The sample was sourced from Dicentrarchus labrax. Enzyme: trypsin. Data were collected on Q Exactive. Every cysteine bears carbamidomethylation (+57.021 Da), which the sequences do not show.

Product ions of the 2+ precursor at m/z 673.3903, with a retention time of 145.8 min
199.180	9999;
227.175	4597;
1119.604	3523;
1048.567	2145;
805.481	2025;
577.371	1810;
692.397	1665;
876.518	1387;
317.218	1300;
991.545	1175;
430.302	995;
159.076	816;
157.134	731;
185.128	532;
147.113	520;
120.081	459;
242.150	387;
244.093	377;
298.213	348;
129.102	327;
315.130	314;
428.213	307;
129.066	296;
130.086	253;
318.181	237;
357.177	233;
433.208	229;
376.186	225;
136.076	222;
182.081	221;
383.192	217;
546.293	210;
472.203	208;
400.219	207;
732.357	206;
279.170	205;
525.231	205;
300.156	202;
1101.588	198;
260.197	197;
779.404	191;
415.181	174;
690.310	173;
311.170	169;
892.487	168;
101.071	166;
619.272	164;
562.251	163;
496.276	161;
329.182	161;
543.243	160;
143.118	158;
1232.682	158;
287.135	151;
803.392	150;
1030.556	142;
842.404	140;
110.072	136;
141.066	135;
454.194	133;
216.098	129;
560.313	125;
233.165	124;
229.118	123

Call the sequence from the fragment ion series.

For the precursor at m/z 673.3903 in charge state 2+, the neutral mass is 1344.766 Da.

With water plus a proton (19.018) as the starting point, the y ladder from the C-terminus reads:
y1 147.113: +128.095 = K
y2 260.197: +113.084 = L/I
y3 317.218: +57.021 = G
y4 430.302: +113.084 = L/I
y5 577.371: +147.069 = F
y6 692.397: +115.026 = D
y7 805.481: +113.084 = L/I
y8 876.518: +71.037 = A
y9 991.545: +115.027 = a mass that would fit D
y10 1048.567: +57.022 = G
y11 1119.604: +71.037 = A
y12 1232.682: +113.078 = L/I
Step from the final y ion to the whole peptide (MH+): 113.09 = L/I

Series: b; read from: N-terminus; start: a proton (1.007):
b2 227.175: +226.168 = a mass that would fit L/I + L/I
b3 298.213: +71.038 = A

The steps fix LLAG[115.027]ALDFLGLK, where a mass stands for residues that they leave open. Leu and Ile weigh the same, so both are written L.

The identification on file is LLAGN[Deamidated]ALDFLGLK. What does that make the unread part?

Gap 115.027 -> N[Deamidated] (115.027)
Peptide mass: 1344.765 Da (calculated).

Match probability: 99%
Fragment annotation:
| m/z | ion |
|---|---|
| 147.113 | y1 |
| 260.197 | y2 |
| 317.218 | y3 |
| 430.302 | y4 |
| 577.371 | y5 |
| 692.397 | y6 |
| 805.481 | y7 |
| 876.518 | y8 |
| 991.545 | y9 |
| 496.276 | y9++ |
| 1048.567 | y10 |
| 1119.604 | y11 |
| 1232.682 | y12 |
| 227.175 | b2 |
| 298.213 | b3 |
| 129.102 | y1-H2O |
| 130.086 | y1-NH3 |
| 1030.556 | y10-H2O |
| 1101.588 | y11-H2O |
| 199.180 | a2 |
| 101.071 | int(AG-CO) |
| 129.066 | int(AG) |
| 157.134 | int(LA-CO) |
| 185.128 | int(LA) |
| 229.118 | int(LD) |
| 242.150 | int(LAG) |
| 244.093 | int(AGN[Deamidated]) |
| 300.156 | int(N[Deamidated]AL) |
| 315.130 | int(AGN[Deamidated]A) |
| 318.181 | int(FLG) |
| 357.177 | int(LAGN[Deamidated]) |
| 376.186 | int(LDF) |
| 415.181 | int(N[Deamidated]ALD) |
| 433.208 | int(DFLG) |
| 120.081 | immonium F |